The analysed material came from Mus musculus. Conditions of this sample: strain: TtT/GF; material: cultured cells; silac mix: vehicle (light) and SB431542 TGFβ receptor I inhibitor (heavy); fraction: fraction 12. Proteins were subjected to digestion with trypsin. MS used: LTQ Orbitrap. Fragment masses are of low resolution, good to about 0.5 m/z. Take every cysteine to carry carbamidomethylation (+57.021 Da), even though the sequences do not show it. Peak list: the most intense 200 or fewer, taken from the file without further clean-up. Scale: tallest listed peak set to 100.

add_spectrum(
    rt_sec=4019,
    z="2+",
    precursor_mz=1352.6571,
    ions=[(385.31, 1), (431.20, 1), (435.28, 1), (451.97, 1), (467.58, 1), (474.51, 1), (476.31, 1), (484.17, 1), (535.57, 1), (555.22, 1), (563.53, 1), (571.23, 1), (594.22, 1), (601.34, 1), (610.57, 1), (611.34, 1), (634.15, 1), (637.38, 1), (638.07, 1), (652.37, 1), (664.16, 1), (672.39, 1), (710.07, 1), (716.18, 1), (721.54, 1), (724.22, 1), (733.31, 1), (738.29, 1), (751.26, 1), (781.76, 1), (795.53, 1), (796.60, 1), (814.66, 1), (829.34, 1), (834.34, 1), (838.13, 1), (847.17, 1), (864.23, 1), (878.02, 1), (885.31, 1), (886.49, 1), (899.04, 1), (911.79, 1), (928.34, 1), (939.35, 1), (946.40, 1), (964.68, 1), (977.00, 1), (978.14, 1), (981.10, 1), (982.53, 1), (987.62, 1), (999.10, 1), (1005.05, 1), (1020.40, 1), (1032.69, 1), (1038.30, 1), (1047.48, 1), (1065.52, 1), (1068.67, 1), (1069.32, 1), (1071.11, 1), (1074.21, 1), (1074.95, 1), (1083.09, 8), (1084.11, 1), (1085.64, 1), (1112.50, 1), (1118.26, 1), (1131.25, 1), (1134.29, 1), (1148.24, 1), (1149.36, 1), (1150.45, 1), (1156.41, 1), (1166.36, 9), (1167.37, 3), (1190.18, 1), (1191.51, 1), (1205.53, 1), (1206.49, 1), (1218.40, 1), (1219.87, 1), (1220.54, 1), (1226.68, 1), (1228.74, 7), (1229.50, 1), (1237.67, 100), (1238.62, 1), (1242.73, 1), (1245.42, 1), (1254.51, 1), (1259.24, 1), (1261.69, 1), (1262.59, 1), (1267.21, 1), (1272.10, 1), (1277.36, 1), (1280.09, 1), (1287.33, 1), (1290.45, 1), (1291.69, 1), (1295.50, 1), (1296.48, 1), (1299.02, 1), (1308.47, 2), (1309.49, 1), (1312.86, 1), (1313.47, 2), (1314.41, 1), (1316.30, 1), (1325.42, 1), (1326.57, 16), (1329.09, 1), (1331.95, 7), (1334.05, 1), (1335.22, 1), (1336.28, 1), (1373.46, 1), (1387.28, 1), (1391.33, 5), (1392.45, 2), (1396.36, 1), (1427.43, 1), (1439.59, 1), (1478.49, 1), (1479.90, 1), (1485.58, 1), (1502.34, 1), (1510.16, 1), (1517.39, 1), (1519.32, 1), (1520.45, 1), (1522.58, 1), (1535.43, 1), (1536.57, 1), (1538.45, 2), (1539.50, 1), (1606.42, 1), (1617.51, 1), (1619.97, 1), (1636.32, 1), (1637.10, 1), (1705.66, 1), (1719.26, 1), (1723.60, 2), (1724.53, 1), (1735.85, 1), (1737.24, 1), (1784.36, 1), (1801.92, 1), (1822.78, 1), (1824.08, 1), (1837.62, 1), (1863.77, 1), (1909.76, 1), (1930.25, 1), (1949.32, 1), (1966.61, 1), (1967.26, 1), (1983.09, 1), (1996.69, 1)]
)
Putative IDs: {"MVPPDAPSSVSTGSPQPPSFTYAQQK": "fairly high"}
Elemental formula: C119H182N30O40S
Theoretical neutral mass: 2703.2850 Da
Error: +5.4 ppm
Matched intensity: 61%
From protein: Zyxin (Zyx, Q62523)
Location: 287-312
Fragment ions:
y21^2 1083.09
y10 1166.36
y10 13C 1167.37
y24^2 1237.67
y12 1391.33
b16 1538.45
b16 13C 1539.50